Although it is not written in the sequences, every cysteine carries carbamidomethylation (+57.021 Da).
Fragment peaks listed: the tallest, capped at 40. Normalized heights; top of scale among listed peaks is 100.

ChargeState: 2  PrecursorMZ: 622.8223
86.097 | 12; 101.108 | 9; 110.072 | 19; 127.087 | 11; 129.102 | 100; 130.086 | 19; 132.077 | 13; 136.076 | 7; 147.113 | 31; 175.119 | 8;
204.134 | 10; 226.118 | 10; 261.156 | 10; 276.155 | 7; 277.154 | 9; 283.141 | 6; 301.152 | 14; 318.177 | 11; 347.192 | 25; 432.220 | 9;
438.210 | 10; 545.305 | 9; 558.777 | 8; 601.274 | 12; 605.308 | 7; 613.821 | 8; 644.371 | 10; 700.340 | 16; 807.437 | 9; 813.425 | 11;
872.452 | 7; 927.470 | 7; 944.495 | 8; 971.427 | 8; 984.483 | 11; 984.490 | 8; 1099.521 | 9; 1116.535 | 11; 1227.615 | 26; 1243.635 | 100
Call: KGDHYVLNGNK
Est. probability: 99%
Molecular formula: C54H85N17O17; Monoisotopic mass: 1243.6309 Da; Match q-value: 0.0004; Protein match: Isovaleryl-CoA dehydrogenase, mitochondrial (Ivd, Q9JHI5); Residues: 184-194; Organism: Mus musculus; Observed mass: 1243.630 Da
Interpreted peaks: 86.097 imm. L/I; 101.108 a1; 110.072 imm. H; 129.102 y1-H2O; 130.086 y1-NH3; 136.076 imm. Y; 147.113 y1; 261.156 y2; 283.141 b3-H2O; 301.152 b3; 318.177 y3; 432.220 y4; 438.210 b4; 545.305 y5; 558.777 y10++; 601.274 b5; 613.821 precursor-H2O++; 644.371 y6; 700.340 b6; 807.437 y7; 813.425 b7; 927.470 b8; 944.495 y8; 984.490 b9; 1099.521 y10-NH3; 1116.535 y10

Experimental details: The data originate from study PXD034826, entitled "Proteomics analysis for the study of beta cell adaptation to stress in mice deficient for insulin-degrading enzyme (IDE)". This sample is of Mus musculus origin. For digestion, trypsin was used. The instrument in this experiment was timsTOF. Note that fragments of known charge are reported as if singly charged.